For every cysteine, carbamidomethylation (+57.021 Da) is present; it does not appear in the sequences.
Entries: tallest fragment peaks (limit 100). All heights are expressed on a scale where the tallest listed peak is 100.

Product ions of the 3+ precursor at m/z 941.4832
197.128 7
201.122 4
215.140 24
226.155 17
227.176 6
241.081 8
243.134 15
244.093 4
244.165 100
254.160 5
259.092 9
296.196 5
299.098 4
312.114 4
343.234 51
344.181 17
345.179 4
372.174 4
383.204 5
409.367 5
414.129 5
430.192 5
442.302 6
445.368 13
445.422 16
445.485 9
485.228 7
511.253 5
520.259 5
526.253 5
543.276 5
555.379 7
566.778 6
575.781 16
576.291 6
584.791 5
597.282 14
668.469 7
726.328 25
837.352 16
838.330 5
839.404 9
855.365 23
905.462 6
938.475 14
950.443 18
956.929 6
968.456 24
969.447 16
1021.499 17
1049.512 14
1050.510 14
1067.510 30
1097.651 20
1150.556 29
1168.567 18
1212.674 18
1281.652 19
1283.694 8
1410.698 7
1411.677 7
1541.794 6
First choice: EPRPMDELVTLEEADGGSDILLVVPK [very high, 99%]
Modified residues: none | Chemical formula: C123H204N30O43S | Calculated mass: 2821.4419 Da | Precursor mass error: -5.0 ppm | Matched intensity: 77% | Species: Homo sapiens | Residues the ladder does not order: E1-R3, P4-D6, E13-A14, G16-I20, P25-K26
Ion assignments: 244.165 [y2] | 343.234 [y3] | 442.302 [y4] | 555.379 [y5] | 668.469 [y6] | 1097.651 [y11] | 1212.674 [y12] | 1541.794 [y15] | 383.204 [b3] | 726.328 [b6] | 855.365 [b7] | 968.456 [b8] | 1067.510 [b9] | 1168.567 [b10] | 584.791 [b10^2+] | 1281.652 [b11] | 1410.698 [b12] | 226.155 [y2-H2O] | 837.352 [b7-H2O] | 838.330 [b7-NH3] | 950.443 [b8-H2O] | 1049.512 [b9-H2O] | 1050.510 [b9-NH3] | 1150.556 [b10-H2O] | 575.781 [b10-H2O^2+] | 197.128 [internal-VP] | 201.122 [internal-VT] | 215.140 [internal-TL] | 227.176 [internal-IL] | 241.081 [internal-EE-H2O] | 243.134 [internal-EL] | 244.093 [internal-ADG] | 254.160 [internal-PR] | 259.092 [internal-EE] | 296.196 [internal-VVP] | 344.181 [internal-TLE] | 372.174 [internal-LEE] | 597.282 [internal-PRPMD]

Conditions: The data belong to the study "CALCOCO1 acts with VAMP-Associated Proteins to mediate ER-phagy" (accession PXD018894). Sample source (organism): Homo sapiens. Sample details: strain: Flp-In T-REx HEK293; material: cell lysate; genotype: stable expression of EGFP-CALCOCO1; treatment: bait: EGFP-CALCOCO1; extract: GFP immunoprecipitate. Digestion: trypsin. Instrument: Q Exactive (fragmentation by HCD).